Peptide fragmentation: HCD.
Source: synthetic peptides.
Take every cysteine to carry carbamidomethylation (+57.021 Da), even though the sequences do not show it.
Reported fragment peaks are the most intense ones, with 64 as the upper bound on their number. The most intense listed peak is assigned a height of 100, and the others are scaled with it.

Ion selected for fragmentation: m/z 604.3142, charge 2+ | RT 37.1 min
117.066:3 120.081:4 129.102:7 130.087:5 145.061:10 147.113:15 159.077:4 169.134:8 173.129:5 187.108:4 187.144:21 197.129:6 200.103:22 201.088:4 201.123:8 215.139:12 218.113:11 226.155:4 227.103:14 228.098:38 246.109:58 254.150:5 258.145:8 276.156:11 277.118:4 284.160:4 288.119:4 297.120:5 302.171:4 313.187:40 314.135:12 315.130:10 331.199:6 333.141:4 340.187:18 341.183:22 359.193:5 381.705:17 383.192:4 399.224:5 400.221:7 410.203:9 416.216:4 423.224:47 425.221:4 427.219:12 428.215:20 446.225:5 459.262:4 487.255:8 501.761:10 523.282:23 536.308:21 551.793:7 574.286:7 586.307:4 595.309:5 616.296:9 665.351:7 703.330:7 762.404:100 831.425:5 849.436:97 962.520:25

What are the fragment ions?
147.113 [y1], 276.156 [y2], 423.224 [y3], 536.308 [y4], 665.351 [y5], 762.404 [y6], 381.705 [y6(2+)], 849.436 [y7], 425.221 [y7(2+)], 962.520 [y8], 145.061 [b2], 246.109 [b3], 359.193 [b4], 446.225 [b5], 129.102 [y1-H2O], 130.087 [y1-NH3], 258.145 [y2-H2O], 831.425 [y7-H2O], 416.216 [y7-H2O(2+)], 523.282 [y9-H2O(2+)], 551.793 [y10-H2O(2+)], 228.098 [b3-H2O], 341.183 [b4-H2O], 428.215 [b5-H2O], 117.066 [a2], 218.113 [a3], 331.199 [a4], 595.309 [parent-H2O(2+)], 159.077 [internal GT], 173.129 [internal LS-CO], 187.144 [internal TL-CO], 197.129 [internal TL-H2O], 201.123 [internal LS], 215.139 [internal TL], 227.103 [internal PE], 277.118 [internal FE], 284.160 [internal TLS-H2O], 302.171 [internal TLS], 314.135 [internal SPE], 340.187 [internal PEI], 399.224 [internal TLSP], 427.219 [internal LSPE], 487.255 [internal PEIF], 616.296 [internal PEIFE], 120.081 [immonium F]

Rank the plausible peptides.
SGTLSPEIFEK
Est. probability: 0.99

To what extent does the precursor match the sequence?
The calculated m/z is 604.3139, so the error is +0.5 ppm.